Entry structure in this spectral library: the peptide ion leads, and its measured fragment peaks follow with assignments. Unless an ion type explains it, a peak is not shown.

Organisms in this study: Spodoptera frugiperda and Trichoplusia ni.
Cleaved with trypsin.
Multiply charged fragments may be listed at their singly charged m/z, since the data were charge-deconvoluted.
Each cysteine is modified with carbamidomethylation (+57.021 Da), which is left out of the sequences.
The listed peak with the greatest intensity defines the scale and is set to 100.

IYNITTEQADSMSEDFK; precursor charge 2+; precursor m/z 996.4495
{136.076, 19} imm Y | {249.161, 30} a(2)+ | {277.156, 30} b(2)+ | {278.112, 17} int YN |
{391.198, 100} b(3)+ | {625.283, 25} y(5)+ | {843.355, 31} y(7)+ | {958.399, 23} y(8)+ |
{1157.472, 26} y(10)+ | {1286.511, 20} y(11)+ | {1387.573, 27} y(12)+ | {1488.603, 98} y(13)+
Chance of being right: 0.99

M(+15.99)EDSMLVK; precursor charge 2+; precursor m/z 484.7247
{129.103, 31} y(1)-H2O+ | {130.087, 31} y(1)-NH3+ | {147.113, 75} y(1)+ | {213.087, 8} b(2)-CH4SO+ |
{246.182, 36} y(2)+ | {249.091, 24} a(2)+ | {259.074, 11} b(2)-H2O+ | {277.085, 13} b(2)+ |
{334.106, 7} int DSM | {359.266, 23} y(3)+ | {392.115, 8} b(3)+ | {447.191, 9} int DSML |
{490.305, 8} y(4)+ | {546.188, 7} b(5)-CH4SO+ | {577.337, 40} y(5)+ | {610.185, 6} b(5)+ |
{659.271, 28} b(6)-CH4SO+ | {692.366, 100} y(6)+ | {723.269, 9} b(6)+ | {758.340, 19} b(7)-CH4SO+ |
{803.395, 22} y(7)-H2O+ | {821.410, 50} y(7)+
Chance of being right: 0.99